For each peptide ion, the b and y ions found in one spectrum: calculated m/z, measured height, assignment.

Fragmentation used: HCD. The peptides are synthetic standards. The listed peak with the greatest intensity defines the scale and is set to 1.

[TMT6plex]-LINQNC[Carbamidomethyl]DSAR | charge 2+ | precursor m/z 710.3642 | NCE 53
[
175.119 / 0.94 <y1>
246.156 / 0.13 <y2>
333.188 / 0.56 <y3>
343.254 / 1.00 <b1>
448.215 / 0.03 <y4>
456.338 / 0.27 <b2>
570.381 / 0.15 <b3>
608.246 / 0.01 <y5>
698.440 / 0.03 <b4>
]

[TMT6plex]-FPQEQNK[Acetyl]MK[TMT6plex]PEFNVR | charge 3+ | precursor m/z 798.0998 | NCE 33
[
175.119 / 0.31 <y1>
274.187 / 0.05 <y2>
377.239 / 1.00 <b1>
388.230 / 0.04 <y3>
474.291 / 0.02 <b2>
535.299 / 0.23 <y4>
559.830 / 0.09 <y7^2+>
572.303 / 0.11 <b7^2+>
602.350 / 0.09 <b3>
625.350 / 0.07 <y8^2+>
664.341 / 0.01 <y5>
710.403 / 0.09 <y9^2+>
731.393 / 0.13 <b4>
761.394 / 0.51 <y6>
767.424 / 0.09 <y10^2+>
816.453 / 0.45 <b9^2+>
831.453 / 0.17 <y11^2+>
859.451 / 0.05 <b5>
895.975 / 0.07 <y12^2+>
929.500 / 0.10 <b11^2+>
960.004 / 0.03 <y13^2+>
973.494 / 0.05 <b6>
1003.034 / 0.02 <b12^2+>
1008.530 / 0.81 <y14^2+>
1060.056 / 0.08 <b13^2+>
1109.590 / 0.11 <b14^2+>
1143.600 / 0.04 <b7>
1249.693 / 0.05 <y8>
1274.640 / 0.02 <b8>
1419.798 / 0.02 <y9>
1533.841 / 0.02 <y10>
]

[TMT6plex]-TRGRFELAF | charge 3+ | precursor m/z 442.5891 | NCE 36
[
166.086 / 0.76 <y1>
237.123 / 0.14 <y2>
244.163 / 0.04 <b2^2+>
350.724 / 0.12 <b4^2+>
424.259 / 0.10 <b5^2+>
488.780 / 1.00 <b6^2+>
545.322 / 0.27 <b7^2+>
580.841 / 0.08 <b8^2+>
839.441 / 0.04 <y7>
]

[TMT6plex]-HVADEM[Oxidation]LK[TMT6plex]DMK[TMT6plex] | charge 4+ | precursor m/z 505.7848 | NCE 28
[
184.118 / 0.02 <b1^2+>
233.652 / 0.13 <b2^2+>
269.171 / 0.16 <b3^2+>
326.684 / 0.37 <b4^2+>
364.900 / 0.01 <y5^3+>
367.229 / 0.34 <b1>
376.276 / 0.27 <y1>
391.206 / 0.37 <b5^2+>
413.912 / 0.04 <y6^3+>
456.926 / 0.03 <y7^3+>
464.723 / 0.56 <b6^2+>
466.298 / 0.16 <b2>
466.932 / 0.21 <b8^3+>
490.304 / 1.00 <y4^2+>
507.316 / 0.16 <y2>
521.265 / 0.04 <b7^2+>
537.335 / 0.14 <b3>
546.846 / 0.61 <y5^2+>
548.955 / 0.01 <b10^3+>
620.364 / 0.24 <y6^2+>
622.343 / 0.30 <y3>
652.362 / 0.14 <b4>
684.885 / 0.10 <y7^2+>
699.894 / 0.01 <b8^2+>
742.399 / 0.20 <y8^2+>
757.408 / 0.02 <b9^2+>
777.917 / 0.04 <y9^2+>
781.404 / 0.08 <b5>
928.440 / 0.03 <b6>
]